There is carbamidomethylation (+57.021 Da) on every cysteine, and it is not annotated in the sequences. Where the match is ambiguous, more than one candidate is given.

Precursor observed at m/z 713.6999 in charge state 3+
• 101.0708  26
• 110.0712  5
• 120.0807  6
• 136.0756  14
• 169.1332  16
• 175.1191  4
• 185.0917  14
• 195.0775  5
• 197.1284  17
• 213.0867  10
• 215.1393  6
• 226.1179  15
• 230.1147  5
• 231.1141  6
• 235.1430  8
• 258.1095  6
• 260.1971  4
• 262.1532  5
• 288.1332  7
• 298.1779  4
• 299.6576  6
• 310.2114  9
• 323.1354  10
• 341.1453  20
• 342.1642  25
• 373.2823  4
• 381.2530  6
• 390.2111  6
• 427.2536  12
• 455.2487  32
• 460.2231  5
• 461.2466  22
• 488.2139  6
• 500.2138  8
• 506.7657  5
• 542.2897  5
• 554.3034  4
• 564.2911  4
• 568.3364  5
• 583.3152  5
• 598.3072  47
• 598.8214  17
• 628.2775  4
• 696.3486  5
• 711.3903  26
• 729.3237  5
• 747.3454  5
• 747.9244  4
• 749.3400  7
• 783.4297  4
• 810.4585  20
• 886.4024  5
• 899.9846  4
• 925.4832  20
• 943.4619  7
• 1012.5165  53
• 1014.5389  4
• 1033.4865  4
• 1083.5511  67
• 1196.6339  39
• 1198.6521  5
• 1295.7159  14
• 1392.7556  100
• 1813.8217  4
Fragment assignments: 101.0708: Imm-Q | 110.0712: Imm-H | 120.0807: Imm-F | 169.1332: int(PV-CO) | 175.1191: y1 | 185.0917: a2 | 195.0775: b2-H2O | 197.1284: int(PV) | 213.0867: b2 | 226.1179: int(PQ) | 262.1532: y2 | 298.1779: int(TPV) | 299.6576: y5++ | 310.2114: int(PVL) | 323.1354: b3-H2O | 341.1453: b3 | 381.2530: int(PVLA) | 390.2111: y3 | 460.2231: a4 | 461.2466: y4 | 488.2139: b4 | 506.7657: y9++ | 542.2897: y10++ | 598.3072: y5 | 598.8214: y11++ | 628.2775: b6-H2O | 711.3903: y6 | 729.3237: b7-H2O | 747.3454: b7 | 810.4585: y7 | 899.9846: y17++ | 925.4832: y8 | 943.4619: b9 | 1012.5165: y9 | 1083.5511: y10 | 1196.6339: y11 | 1295.7159: y12 | 1392.7556: y13
Proposed sequence: DPQFSATPVLASDVIHAQSR
Chance of being right: 0.99
Also possible: nothing close
Modifications: none
Elemental formula: C93H147N27O31
Backbone bonds with an ion: 16 of 19
Precursor neutral mass: 2138.078 Da

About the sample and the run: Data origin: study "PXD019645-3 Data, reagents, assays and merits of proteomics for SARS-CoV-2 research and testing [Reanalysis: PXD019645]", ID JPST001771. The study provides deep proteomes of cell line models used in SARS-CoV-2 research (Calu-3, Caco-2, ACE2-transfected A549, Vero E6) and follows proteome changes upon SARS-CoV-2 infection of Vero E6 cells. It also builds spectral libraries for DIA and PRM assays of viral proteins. Conditions of this sample: material: cells. Proteolysis was carried out with trypsin. Acquisition instrument: Orbitrap Fusion Lumos.